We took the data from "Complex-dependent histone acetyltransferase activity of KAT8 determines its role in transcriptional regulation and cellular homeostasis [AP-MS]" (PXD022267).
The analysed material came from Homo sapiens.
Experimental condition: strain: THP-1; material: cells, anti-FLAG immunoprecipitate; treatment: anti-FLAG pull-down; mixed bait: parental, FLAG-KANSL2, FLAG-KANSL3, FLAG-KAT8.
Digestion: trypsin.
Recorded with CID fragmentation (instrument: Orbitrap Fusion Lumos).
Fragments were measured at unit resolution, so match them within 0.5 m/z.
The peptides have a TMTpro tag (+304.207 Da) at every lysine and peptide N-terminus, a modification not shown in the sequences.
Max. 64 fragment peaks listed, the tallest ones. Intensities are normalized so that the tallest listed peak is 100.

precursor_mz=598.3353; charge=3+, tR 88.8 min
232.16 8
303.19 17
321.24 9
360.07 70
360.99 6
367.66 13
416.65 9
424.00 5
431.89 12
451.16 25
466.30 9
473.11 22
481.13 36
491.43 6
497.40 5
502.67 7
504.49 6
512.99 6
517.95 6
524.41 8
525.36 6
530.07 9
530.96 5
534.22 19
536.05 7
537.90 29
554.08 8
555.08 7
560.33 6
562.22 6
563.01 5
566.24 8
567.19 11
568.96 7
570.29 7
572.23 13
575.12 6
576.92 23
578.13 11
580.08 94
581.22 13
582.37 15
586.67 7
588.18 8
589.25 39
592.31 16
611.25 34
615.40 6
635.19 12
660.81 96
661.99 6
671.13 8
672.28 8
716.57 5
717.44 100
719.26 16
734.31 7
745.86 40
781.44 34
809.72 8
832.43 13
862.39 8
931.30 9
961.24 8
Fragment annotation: 232.16 y2 | 303.19 y3 | 360.07 y4 | 473.11 y5 | 572.23 y6 | 719.26 y7 | 832.43 y8 | 416.65 y8^2 | 931.30 y9 | 466.30 y9^2 | 530.07 y10^2 | 580.08 y11^2 | 635.19 b3 | 734.31 b4 | 367.66 b4^2 | 862.39 b5 | 481.13 b6^2 | 537.90 b7^2 | 611.25 b8^2 | 660.81 b9^2 | 717.44 b10^2 | 745.86 b11^2 | 781.44 b12^2 | 592.31 parent-18^3 | 360.99 y4+i
ID: DTNVQVLM[Oxidation]VLGAGR
ID confidence: 99%
PTMs: oxidation on M8; Chemical formula: C70[13C]7H134N20[15N]2O24S; Monoisotopic mass: 1791.9838 Da; Precursor error: +0.2 ppm; Matched intensity: 66%; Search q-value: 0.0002; Protein: Protein arginine N-methyltransferase 5 (PRMT5, O14744); Residues: 355-368; Measured neutral mass: 1791.984 Da; Order taken from the database: D1-N3, G13-R14